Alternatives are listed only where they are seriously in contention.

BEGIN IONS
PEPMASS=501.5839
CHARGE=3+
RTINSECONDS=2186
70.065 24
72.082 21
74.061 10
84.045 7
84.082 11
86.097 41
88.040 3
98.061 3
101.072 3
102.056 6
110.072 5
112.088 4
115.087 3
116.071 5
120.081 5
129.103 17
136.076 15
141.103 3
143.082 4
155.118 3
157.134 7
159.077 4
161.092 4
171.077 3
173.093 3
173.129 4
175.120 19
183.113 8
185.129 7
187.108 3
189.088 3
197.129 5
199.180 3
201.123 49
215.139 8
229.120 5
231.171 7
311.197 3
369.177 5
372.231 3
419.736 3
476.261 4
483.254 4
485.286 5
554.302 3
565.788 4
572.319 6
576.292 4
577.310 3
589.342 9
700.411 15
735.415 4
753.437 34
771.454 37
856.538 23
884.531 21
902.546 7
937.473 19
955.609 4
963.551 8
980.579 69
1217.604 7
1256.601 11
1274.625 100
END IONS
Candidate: DIGSYERHQIER
Confidence: fairly confident, 90%
Lower-ranked matches: none
Mods: none | Chemical formula: C63H99N21O22 | Calculated monoisotopic mass: 1501.7274 Da | Explained intensity: 36% | Bonds covered: 5 of 11 | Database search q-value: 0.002 | Source protein: DmX-like protein 2 (DMXL2, Q8TDJ6) | Position in protein: 2120-2131 | Protein's organism: Homo sapiens | Neutral mass: 1501.730 Da | Order not shown by the fragments: D1-I2, Y5-E6, R7-E11
Marked peaks: 84.045 (imm E-H2O), 86.097 (imm L/I), 88.040 (a1+), 101.072 (imm Q), 102.056 (imm E), 110.072 (imm H), 112.088 (imm R-NH3), 136.076 (imm Y), 175.120 (y1+), 201.123 (a2+), 229.120 (b2+), 419.736 (y6++), 565.788 (y8++), 1217.604 (y9+), 1274.625 (y10+)

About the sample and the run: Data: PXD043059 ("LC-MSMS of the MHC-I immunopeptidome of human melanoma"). The analysed material came from Homo sapiens. Recorded for this sample: extract: MHC class I immunoprecipitated peptides. Digestion protocol: none (no protease). Acquisition instrument: orbitrap.